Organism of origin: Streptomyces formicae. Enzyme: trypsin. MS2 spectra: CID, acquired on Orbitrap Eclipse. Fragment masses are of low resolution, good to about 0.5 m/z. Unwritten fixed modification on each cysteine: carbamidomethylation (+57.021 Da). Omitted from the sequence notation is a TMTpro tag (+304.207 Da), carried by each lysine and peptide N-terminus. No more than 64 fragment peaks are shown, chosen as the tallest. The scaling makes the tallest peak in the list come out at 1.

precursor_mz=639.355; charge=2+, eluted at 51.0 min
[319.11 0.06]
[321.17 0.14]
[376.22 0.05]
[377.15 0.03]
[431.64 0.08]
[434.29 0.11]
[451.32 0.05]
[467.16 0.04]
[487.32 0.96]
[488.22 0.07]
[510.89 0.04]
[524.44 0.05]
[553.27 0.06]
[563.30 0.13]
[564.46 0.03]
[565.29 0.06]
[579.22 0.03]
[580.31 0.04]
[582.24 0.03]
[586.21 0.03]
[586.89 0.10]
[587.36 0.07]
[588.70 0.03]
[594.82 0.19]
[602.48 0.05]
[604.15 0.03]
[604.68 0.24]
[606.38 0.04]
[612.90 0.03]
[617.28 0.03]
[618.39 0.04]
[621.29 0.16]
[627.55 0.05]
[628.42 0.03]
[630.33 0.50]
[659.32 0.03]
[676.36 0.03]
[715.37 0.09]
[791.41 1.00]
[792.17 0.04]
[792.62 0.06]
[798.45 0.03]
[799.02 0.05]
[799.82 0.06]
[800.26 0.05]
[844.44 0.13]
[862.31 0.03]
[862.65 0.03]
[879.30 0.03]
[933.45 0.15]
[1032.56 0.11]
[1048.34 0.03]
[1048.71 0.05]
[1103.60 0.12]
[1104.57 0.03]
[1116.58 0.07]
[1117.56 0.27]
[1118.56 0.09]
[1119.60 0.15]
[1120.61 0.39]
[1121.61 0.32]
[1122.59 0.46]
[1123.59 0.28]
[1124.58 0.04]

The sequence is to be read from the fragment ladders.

For precursor m/z 639.355 and charge 2+: neutral mass 1276.695 Da.

In the y series, reading runs from the C-terminus and begins at water plus a proton (19.018):
y 487.32: +468.30 = an unresolved gap
y 715.37: +228.05 = perhaps D + L/I, or E + V, or M + P, or N + N (order unknown)
y 844.44: +129.07 = E
From the final y ion to the whole peptide (MH+): 433.26 = E with the terminal +304.21

b-ion ladder, read starting at the N-terminus, from a single proton (1.007):
b1 434.29: +433.28 = E with the terminal +304.21
b2 563.30: +129.01 = E
b3 676.36: +113.06 = L/I
b4 791.41: +115.05 = D
b6 933.45: +142.04 = a gap consistent with A + A
b7 1032.56: +99.11 = V
b8 1103.60: +71.04 = A
Mass difference, last b ion to MH+ minus H2O: 156.09 = R

Putting the steps together: EELD<gap 142.04>VAR. This is not a full sequence. Each L may be isoleucine.

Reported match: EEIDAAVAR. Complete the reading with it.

AA accounts for the 142.04 gap (calc. 142.074).
The whole peptide comes to 1276.695 Da, against 1276.695 measured.

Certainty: almost certain
Identified fragments: b(1) at 434.29, y(5) at 487.32, y(5) 13C at 488.22, b(2) at 563.30, b(2) 13C at 564.46, precursor-H2O++ at 630.33, b(3) at 676.36, y(7) at 715.37, b(4) at 791.41, y(8) at 844.44, b(6) at 933.45, b(7) at 1032.56, b(8) at 1103.60, b(8) 13C at 1104.57